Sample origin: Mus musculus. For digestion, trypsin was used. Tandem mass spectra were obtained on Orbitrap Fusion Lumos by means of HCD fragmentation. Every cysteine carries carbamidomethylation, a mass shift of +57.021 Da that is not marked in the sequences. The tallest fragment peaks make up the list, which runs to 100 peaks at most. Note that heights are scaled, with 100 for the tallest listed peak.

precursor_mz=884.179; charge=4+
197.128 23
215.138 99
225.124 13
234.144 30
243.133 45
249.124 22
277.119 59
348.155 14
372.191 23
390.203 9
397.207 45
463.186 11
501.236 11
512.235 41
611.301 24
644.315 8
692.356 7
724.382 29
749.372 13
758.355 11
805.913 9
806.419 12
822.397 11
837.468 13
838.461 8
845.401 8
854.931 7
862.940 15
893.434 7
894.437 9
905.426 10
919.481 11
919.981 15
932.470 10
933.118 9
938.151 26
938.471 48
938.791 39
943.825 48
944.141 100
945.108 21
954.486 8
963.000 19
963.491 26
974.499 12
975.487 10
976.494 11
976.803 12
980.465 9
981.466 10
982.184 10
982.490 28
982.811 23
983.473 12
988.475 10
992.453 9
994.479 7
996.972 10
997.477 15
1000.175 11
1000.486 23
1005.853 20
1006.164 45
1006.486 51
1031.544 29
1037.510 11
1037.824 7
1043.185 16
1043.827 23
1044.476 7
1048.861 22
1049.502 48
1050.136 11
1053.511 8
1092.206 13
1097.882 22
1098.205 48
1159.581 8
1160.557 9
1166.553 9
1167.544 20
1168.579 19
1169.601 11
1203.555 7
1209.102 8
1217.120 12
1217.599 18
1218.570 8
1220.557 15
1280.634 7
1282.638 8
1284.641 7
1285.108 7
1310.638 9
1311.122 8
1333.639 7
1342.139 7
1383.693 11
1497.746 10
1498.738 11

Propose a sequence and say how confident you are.
ELFEADPERFNNFSLNLNTNHGHILVDYSK (prob. 99%)

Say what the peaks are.
215.138 -> a2; 225.124 -> b2-H2O; 234.144 -> y2; 243.133 -> b2; 348.155 -> FEA internal; 372.191 -> b3-H2O; 390.203 -> b3; 397.207 -> y3; 501.236 -> b4-H2O; 512.235 -> y4; 611.301 -> y5; 644.315 -> PERFN internal; 692.356 -> y12²⁺; 724.382 -> y6; 749.372 -> y13²⁺; 758.355 -> PERFNN internal; 805.913 -> y14²⁺; 806.419 -> y14²⁺ 13C; 837.468 -> y7; 862.940 -> y15²⁺; 905.426 -> b15²⁺; 919.481 -> y16²⁺; 919.981 -> y16²⁺ 13C; 954.486 -> y17-NH3²⁺; 963.000 -> y17²⁺; 1031.544 -> y9; 1048.861 -> y27³⁺; 1097.882 -> y28³⁺; 1282.638 -> y11; 1383.693 -> y12; 1497.746 -> y13; 1498.738 -> y13 13C
Likely also present: STVSLIWSAPVYDGGSK (2+, m/z 883.95): 822.397 -> y8; 893.434 -> y9; 980.465 -> y10; 1166.553 -> y11